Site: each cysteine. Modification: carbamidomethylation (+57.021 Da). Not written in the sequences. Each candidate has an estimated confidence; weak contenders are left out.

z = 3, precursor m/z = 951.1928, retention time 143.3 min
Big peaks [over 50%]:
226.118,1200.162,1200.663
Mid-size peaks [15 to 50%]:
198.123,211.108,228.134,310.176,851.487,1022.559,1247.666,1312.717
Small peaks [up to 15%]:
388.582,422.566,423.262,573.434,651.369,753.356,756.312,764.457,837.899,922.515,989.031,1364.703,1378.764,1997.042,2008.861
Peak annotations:
internal QP-CO	198.123
b2-NH3	211.108
internal QP	226.118
b2	228.134
y2	310.176
y3	423.262
y5	651.369
y6	764.457
y7	851.487
y22²⁺	1200.162
y22²⁺+i	1200.663
y24²⁺	1312.717
Peptide: VQPQPVSARPTVVDINDLASLVEIYK (high)
Molecular formula: C128H211N33O40 | Precursor error: +2.6 ppm | Cleavages seen: 7 of 25 | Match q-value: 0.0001 | From protein: Acyl-coenzyme A oxidase (ACOX1, A0A671YGZ3) | Protein positions: 468-493 | Neutral mass: 2850.557 Da

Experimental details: In terms of species, the sample is from Sparus aurata. Sample conditions: material: liver; trial: overcrowding; time: 54 days. Digestion: trypsin. The mass spectrometer used for acquisition was Q Exactive.